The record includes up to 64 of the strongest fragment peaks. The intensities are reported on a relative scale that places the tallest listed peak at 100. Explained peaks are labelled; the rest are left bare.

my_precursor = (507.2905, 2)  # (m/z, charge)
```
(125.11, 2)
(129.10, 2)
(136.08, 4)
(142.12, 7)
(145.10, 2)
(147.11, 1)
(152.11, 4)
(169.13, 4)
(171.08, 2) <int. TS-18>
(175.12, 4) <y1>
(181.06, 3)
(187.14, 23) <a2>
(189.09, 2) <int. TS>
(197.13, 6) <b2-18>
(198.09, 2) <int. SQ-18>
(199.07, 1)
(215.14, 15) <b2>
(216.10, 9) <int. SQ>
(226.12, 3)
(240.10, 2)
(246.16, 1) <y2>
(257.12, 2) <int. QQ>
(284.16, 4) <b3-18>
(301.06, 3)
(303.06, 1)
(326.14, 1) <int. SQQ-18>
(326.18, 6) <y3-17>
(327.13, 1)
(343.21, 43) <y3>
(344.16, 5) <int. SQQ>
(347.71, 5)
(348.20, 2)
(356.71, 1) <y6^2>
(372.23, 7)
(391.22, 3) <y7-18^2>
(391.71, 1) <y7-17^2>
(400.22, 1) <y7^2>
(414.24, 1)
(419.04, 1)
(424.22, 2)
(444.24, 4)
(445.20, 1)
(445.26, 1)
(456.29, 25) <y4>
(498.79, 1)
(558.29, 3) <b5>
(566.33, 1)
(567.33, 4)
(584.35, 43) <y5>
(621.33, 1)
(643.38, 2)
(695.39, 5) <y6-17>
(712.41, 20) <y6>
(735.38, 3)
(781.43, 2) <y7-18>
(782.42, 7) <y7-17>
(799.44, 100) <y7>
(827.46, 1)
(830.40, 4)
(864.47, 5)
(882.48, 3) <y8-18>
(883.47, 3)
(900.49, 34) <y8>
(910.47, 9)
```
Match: LTSQQLPAR
Confidence in the match: 99%
Competing matches: none in contention
PTMs: none
Formula: C43H76N14O14
Precursor mass error: -0.1 ppm
Protein: rRNA biogenesis protein RRP5 (LOC113504910, A0A7E5WR43)
Position in protein: 1191-1199
Protein's organism: Trichoplusia ni
Neutral mass: 1012.566 Da
Stretches of unproven order: none

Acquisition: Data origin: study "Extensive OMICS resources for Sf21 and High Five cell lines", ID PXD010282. Species in the dataset: Spodoptera frugiperda and Trichoplusia ni. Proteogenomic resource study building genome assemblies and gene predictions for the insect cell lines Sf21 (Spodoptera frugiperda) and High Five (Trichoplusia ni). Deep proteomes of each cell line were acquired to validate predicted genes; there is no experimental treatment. Conditions of this sample: strain: High Five; material: cells; extract: tryptic peptides, high pH reversed-phase prefractionated; method: MaxQuant Andromeda peak list, HCD FTMS. Protease used: trypsin. Fragment m/z values are singly charged equivalents where a charge could be assigned, and as recorded otherwise.